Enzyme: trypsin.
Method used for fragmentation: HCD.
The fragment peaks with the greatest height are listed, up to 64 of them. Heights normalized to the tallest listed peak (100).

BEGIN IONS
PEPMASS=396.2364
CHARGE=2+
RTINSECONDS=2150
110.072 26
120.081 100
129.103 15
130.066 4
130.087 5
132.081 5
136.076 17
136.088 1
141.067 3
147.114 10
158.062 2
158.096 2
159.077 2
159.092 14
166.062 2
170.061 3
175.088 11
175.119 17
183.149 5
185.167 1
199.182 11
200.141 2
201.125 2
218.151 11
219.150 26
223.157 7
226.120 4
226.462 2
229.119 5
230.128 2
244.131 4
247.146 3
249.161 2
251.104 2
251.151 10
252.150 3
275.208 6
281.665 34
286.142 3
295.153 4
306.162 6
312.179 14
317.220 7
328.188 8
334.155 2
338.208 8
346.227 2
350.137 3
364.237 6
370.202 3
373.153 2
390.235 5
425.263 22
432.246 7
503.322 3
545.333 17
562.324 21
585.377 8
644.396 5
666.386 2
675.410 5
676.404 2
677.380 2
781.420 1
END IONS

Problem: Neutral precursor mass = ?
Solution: 790.458 Da, where the mass equals 2 times (m/z − 1.00728).

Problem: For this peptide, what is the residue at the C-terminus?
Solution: K (lysine).

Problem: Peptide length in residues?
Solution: It contains 7 residues.

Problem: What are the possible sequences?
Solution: FVIDVAK
Certainty: 99%
Also possible: none in contention

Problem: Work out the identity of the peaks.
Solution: immonium F at 120.08, y1-18 at 129.10, y1-17 at 130.09, y1 at 147.11, y2-18 at 200.14, y2-17 at 201.13, y2 at 218.15, a2 at 219.15, b2 at 247.15, internal DVA at 286.14, y3 at 317.22, internal VID at 328.19, y4 at 432.25, y5 at 545.33, y6 at 644.40

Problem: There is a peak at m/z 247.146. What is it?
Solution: m/z 247.146, ion b2, the first 2 residues (FV), charge 1+.

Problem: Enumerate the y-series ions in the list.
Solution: y1, y2, y3, y4, y5 and y6.

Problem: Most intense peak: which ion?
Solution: The peak at m/z 120.081 comes from immonium F, that is, the immonium ion of phenylalanine.